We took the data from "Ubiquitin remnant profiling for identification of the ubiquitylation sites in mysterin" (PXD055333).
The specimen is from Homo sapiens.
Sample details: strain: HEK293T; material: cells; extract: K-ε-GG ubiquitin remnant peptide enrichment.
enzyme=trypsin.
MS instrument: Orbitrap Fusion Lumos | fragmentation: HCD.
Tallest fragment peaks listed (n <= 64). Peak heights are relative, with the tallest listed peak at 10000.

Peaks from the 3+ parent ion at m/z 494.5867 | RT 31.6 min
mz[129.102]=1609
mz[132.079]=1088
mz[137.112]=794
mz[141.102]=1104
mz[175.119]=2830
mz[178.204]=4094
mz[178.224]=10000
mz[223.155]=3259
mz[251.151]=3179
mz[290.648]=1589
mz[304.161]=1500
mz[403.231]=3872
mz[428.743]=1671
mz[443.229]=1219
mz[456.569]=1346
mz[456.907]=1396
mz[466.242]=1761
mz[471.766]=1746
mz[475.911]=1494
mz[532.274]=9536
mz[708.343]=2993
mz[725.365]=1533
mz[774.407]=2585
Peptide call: HIASGNQK(gg)EVER
How sure: 0.99
Lower-ranked matches: n/a
Mods: a diglycine remnant of ubiquitin on K8
Molecular formula: C60H100N22O22
Backbone bonds with an ion: 8 of 11
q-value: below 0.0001
Protein: Ankyrin repeat domain-containing protein 27 (ANKRD27, Q96NW4)
Protein positions: 404-415
Organism: Homo sapiens
Identified fragments: 175.119 = y1 +R | 304.161 = y2 +E | 403.231 = y3 +V | 532.274 = y4 +E | 774.407 = y5 +K(gg) | 251.151 = b2 +HI | 466.242 = b5 +ASG | 290.648 = b6 2+ +N | 708.343 = b7 +Q | 443.229 = y6-NH3 2+ | 223.155 = a2